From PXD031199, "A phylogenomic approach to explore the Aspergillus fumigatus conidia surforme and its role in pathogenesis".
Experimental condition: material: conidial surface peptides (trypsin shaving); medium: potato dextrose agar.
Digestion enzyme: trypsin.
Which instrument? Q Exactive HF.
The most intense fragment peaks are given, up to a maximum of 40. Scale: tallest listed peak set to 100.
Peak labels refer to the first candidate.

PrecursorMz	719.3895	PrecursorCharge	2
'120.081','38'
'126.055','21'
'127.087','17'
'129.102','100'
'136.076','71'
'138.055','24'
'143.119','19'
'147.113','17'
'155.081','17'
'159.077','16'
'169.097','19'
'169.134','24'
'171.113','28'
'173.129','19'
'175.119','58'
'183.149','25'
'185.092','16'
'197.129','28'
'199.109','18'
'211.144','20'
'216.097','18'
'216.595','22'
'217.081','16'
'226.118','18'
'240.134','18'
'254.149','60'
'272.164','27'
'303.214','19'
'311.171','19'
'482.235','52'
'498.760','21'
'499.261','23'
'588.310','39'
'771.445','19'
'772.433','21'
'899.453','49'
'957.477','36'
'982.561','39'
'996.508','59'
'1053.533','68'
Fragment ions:
175.119: y_1
588.310: y_5
899.453: y_8
996.508: y_9
498.760: y_9^2
1053.533: y_10
159.077: b_2
272.164: b_3
254.149: b_3-H2O
499.261: y_9^2 iso1
Proposed peptides:
1. ASILGPPVDQEVGR, probability 99%
Molecular formula: C62H104N18O21
Calculated mass: 1436.7623 Da
Precursor error: +1.5 ppm
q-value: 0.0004
Measured neutral mass: 1436.764 Da